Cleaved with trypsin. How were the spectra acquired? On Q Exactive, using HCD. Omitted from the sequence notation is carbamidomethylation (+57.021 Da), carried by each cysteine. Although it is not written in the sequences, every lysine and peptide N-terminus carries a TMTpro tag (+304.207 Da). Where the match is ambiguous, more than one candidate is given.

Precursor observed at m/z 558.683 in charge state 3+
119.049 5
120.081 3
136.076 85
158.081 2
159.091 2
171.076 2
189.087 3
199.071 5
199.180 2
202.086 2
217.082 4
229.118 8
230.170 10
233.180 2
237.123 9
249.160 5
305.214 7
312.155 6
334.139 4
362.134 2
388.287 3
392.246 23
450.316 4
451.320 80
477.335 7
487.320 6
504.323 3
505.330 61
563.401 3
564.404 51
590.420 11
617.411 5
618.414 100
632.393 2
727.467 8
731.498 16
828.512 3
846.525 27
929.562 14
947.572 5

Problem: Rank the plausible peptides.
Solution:
1. SLLIDTYIK [confident]

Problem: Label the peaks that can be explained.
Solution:
618.414 → b3
136.076 → imm Y
451.320 → y1
505.330 → b2
564.404 → y2
846.525 → b5
392.246 → b1
731.498 → b4
929.562 → b6-H2O
590.420 → a3
727.467 → y3
229.118 → internal ID
305.214 → cleaved tag
477.335 → a2
487.320 → b2-H2O
947.572 → b6
199.071 → internal DT-H2O
217.082 → internal DT
189.087 → internal DT-CO
828.512 → y4

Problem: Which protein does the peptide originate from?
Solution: Ribonucleoside-diphosphate reductase subunit M2 (RRM2, P31350), residues 177 to 185.

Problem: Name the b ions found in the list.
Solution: b1, b2, b3, b4, b5 and b6.

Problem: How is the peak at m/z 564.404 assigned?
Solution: mz=564.404; ion=y2; description=the last 2 residues (IK), charge 1+